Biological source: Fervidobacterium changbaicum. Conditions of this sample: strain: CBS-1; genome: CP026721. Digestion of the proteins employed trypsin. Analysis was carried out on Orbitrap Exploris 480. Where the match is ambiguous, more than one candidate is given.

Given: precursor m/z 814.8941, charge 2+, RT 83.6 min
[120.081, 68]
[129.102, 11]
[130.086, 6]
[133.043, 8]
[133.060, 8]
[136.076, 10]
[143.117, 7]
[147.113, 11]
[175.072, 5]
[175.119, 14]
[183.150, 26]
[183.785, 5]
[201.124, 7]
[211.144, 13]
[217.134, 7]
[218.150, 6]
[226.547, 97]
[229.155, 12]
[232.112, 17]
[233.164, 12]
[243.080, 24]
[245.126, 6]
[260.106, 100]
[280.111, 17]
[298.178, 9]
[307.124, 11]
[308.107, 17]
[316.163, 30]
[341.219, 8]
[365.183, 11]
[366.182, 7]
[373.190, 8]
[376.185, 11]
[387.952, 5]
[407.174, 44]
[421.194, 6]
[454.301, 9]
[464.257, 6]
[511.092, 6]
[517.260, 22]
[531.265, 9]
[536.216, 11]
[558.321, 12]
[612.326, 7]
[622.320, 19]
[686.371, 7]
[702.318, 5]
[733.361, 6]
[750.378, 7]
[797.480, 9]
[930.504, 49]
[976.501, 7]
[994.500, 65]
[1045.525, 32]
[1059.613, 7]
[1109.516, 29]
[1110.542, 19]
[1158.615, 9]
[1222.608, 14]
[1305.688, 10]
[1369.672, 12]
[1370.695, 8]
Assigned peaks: y1 = 147.113 | y2 = 218.150 | y3 = 365.183 | y4 = 464.257 | y6 = 622.320 | y7 = 750.378 | y9 = 994.500 | y10 = 1109.516 | y11 = 1222.608 | y12 = 1369.672 | b2 = 260.106 | b3 = 407.174 | y1-H2O = 129.102 | y1-NH3 = 130.086 | y2-NH3 = 201.124 | y6-CH4SO = 558.321 | y7-NH3 = 733.361 | y9-CH4SO = 930.504 | y9-H2O = 976.501 | y10-CH4SO = 1045.525 | y11-CH4SO = 1158.615 | y12-CH4SO = 1305.688 | a2 = 232.112 | internal PF-CO = 217.134 | internal PF = 245.126 | internal C(cam)F-CO = 280.111 | internal C(cam)F = 308.107 | internal FID = 376.185 | internal C(cam)FID = 536.216 | Imm-F = 120.081 | Imm-C(cam) = 133.043
Proposed peptide: VC(cam)FIDPFQGTVM(ox)AK
Reliability: high, 99%
Lower-ranked matches: nothing close
Share of listed intensity explained: 60% | Bonds covered: 10 of 13 | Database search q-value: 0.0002 | Organism: Fervidobacterium changbaicum | Residues the ladder does not order: V1-C2, P6-F7, G9-T10